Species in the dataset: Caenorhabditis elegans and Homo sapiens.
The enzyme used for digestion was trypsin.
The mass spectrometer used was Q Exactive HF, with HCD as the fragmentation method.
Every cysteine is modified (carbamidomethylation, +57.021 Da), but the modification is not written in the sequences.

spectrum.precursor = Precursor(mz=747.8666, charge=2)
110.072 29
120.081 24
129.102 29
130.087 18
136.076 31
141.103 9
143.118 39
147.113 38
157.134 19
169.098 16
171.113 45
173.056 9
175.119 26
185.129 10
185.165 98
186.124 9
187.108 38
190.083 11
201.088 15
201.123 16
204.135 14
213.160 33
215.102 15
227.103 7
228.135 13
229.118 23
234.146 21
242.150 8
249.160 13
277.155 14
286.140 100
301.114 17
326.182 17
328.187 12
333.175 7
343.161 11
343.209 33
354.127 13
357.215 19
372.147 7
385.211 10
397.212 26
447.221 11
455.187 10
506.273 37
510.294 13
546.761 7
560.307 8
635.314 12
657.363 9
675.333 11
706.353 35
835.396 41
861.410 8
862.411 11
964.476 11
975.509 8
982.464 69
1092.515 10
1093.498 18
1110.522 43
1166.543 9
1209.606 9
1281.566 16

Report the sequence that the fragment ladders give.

The precursor sits at m/z 747.8666 with charge 2+, so the neutral mass is 1493.719 Da.

Reading the y ions from the C-terminus, with water plus a proton (19.018) as the start:
y1 175.119: +156.101 = R
y3 343.209: +168.090 = perhaps A + P (order unknown)
y4 506.273: +163.064 = Y
y5 635.314: +129.041 = E
y6 706.353: +71.039 = A
y7 835.396: +129.043 = E
y8 982.464: +147.068 = F
y9 1110.522: +128.058 = Q
Taking the last y ion from MH+ leaves 384.20 = an unread stretch

Here is the b series, read from the N-terminus and starting from a proton (1.007):
b2 171.113: +170.106 = perhaps A + V, or G + L/I (order unknown)
b3 286.140: +115.027 = D
b4 385.211: +99.071 = V

From these steps alone: {170.106}DVQFEAEY{168.090}R.

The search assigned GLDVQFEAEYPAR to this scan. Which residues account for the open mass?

- GL: calculated 170.106, observed 170.106
- PA: calculated 168.090, observed 168.090
Calculated mass 1493.715 Da; observed 1493.719 Da.

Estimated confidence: confident, 99%
Ions assigned:
120.081  Imm-F
136.076  Imm-Y
141.103  int. PA-CO
143.118  a2
169.098  int. PA
171.113  b2
175.119  y1
187.108  int. DV-CO
201.088  int. EA
201.123  int. LD-CO
215.102  int. DV
228.135  int. VQ
229.118  int. LD
286.140  b3
326.182  y3-NH3
328.187  int. LDV
343.161  int. DVQ
343.209  y3
357.215  a4
385.211  b4
506.273  y4
546.761  y9-H2O^2+
635.314  y5
706.353  y6
835.396  y7
982.464  y8
1092.515  y9-H2O
1093.498  y9-NH3
1110.522  y9
Probable second peptide in the scan: DGQAM[Oxidation]LWDLNEGK [z=2] - y1 147.113, b2 173.056, y2 204.135, b3 301.114, y3 333.175, y4 447.221, y5 560.307, y6 675.333, y7 861.410